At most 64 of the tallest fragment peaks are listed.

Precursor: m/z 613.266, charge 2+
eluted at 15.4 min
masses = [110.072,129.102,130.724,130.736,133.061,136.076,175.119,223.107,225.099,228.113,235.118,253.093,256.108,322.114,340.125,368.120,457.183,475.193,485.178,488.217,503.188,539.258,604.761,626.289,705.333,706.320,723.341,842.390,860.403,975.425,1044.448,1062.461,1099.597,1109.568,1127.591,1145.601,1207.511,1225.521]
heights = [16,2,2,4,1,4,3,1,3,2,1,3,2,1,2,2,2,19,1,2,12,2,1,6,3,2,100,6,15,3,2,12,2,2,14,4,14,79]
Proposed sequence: YSDHPSGGSYR (confidence 0.99)
PTMs: none
Formula: C52H72N16O19
Calculated mass: 1224.5160 Da
Intensity explained: 85%
Cleavages seen: 7 of 10
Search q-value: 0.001
Precursor neutral mass: 1224.517 Da
Annotation: y7 at 723.341, prec at 1225.521, a4 at 475.193, immonium H at 110.072, y8 at 860.403, y10 at 1062.461, b4 at 503.188, y8-H2O at 842.390, y6 at 626.289, immonium Y at 136.076, internal DH at 253.093, y9 at 975.425, y1 at 175.119, internal DH-CO at 225.099, y7-H2O at 705.333, y9^2 at 488.217, y7-NH3 at 706.320, internal SDH at 340.125, y5 at 539.258, y10-H2O at 1044.448, a2 at 223.107, internal SDH-H2O at 322.114, b4-H2O at 485.178, internal HP at 235.118

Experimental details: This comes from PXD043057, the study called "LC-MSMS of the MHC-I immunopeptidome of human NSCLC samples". The analysed material came from Homo sapiens. Sample conditions: material: lung tumor tissue; clinical group: non-small cell lung carcinoma; extract: MHC class I immunoprecipitation (W6/32), eluted peptides. Take into account that no protease digestion was applied to these peptides. Run on orbitrap.